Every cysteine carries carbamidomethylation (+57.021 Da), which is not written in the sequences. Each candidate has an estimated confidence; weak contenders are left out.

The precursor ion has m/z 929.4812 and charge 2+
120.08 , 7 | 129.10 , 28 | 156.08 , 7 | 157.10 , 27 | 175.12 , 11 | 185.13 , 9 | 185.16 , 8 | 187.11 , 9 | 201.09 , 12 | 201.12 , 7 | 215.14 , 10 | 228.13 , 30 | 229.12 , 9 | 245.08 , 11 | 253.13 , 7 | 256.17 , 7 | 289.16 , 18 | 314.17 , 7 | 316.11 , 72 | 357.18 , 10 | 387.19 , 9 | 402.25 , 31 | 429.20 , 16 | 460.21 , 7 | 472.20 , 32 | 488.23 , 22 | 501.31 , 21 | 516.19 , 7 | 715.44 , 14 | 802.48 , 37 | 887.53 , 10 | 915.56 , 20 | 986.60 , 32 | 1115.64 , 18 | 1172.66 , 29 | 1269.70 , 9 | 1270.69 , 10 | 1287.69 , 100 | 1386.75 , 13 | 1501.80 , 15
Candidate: [+43.0058]-IAEDVDGEALSTLVLNR (prob. 0.99)
Modified residues: carbamylation on the N-terminus
Bond coverage: 15 of 16
From protein: 60 kDa heat shock protein, mitochondrial (HSPD1, P10809)
Protein's organism: Homo sapiens
Measured neutral mass: 1856.948 Da
Order not fixed by the main ion series: T12-L13
Fragment matches: y1 175.12, y2 289.16, y3 402.25, y4 501.31, y6 715.44, y7 802.48, y8 915.56, y9 986.60, y10 1115.64, y11 1172.66, y12 1287.69, y13 1386.75, b1 157.10, b2 228.13, b3 357.18, b4 472.20, a1 129.10, int(AL) 185.13, int(AE) 201.09, int(LS) 201.12, int(TL) 215.14, int(ED) 245.08, int(EAL) 314.17, int(AED) 316.11

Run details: Taxon: Homo sapiens. Experimental condition: clinical group: histologically normal; time: adult; material: monocytes; extract: basic reversed-phase peptide fractionation; method: basic reversed-phase fractionation, LTQ Orbitrap Elite; fraction: 12. Fragmentation was done with HCD.